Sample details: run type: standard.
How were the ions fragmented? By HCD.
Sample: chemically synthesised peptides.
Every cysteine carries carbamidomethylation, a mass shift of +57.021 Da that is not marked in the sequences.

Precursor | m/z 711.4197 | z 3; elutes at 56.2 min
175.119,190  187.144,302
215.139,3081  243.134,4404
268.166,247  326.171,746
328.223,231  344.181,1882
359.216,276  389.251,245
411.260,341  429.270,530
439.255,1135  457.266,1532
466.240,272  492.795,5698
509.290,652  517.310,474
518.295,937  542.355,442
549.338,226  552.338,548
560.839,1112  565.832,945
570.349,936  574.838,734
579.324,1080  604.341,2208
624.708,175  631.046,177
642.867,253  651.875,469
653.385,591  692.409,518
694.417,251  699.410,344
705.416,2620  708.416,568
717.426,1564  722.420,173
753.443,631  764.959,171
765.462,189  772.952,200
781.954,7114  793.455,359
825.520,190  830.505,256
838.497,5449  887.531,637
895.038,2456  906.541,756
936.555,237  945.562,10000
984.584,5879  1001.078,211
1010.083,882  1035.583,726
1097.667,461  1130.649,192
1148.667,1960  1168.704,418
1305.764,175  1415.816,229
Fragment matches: 945.562 (y18²⁺) | 781.954 (y15²⁺) | 984.584 (y9) | 492.795 (y9²⁺) | 838.497 (y16²⁺) | 243.134 (b2) | 215.139 (a2) | 705.416 (precursor-H2O³⁺) | 895.038 (y17²⁺) | 604.341 (y5) | 1148.667 (b11) | 344.181 (b3) | 717.426 (y6) | 457.266 (b4) | 439.255 (b4-H2O) | 565.832 (b11-H2O²⁺) | 518.295 (b10²⁺) | 570.349 (b5) | 1010.083 (y19²⁺) | 326.171 (b3-H2O) | 574.838 (b11²⁺) | 1035.583 (b10) | 509.290 (b10-H2O²⁺) | 887.531 (y8) | 753.443 (y14²⁺) | 653.385 (y12²⁺) | 708.416 (b14²⁺) | 552.338 (b5-H2O) | 429.270 (a4) | 517.310 (y4) | 651.875 (b13²⁺) | 1097.667 (y10) | 542.355 (a5) | 1168.704 (y11) | 699.410 (y6-H2O) | 359.216 (y6²⁺) | 830.505 (y7) | 642.867 (b13-H2O²⁺) | 268.166 (LPG internal) | 389.251 (y3) | 936.555 (y18-H2O²⁺) | 328.223 (TLI internal) | 1415.816 (b14) | 549.338 (y10²⁺) | 1001.078 (y19-H2O²⁺) | 772.952 (y15-H2O²⁺) | 1130.649 (b11-H2O) | 175.119 (y1) | 765.462 (b15²⁺ 13C) | 1305.764 (y12) | 764.959 (b15²⁺)
Assignment: LETLIGSIHALPGLISQTIR (0.99)
Formula: C96H166N26O28 | Precursor error: +0.4 ppm | Precursor neutral mass: 2131.237 Da | Stretches of unproven order: S7-I8, T18-I19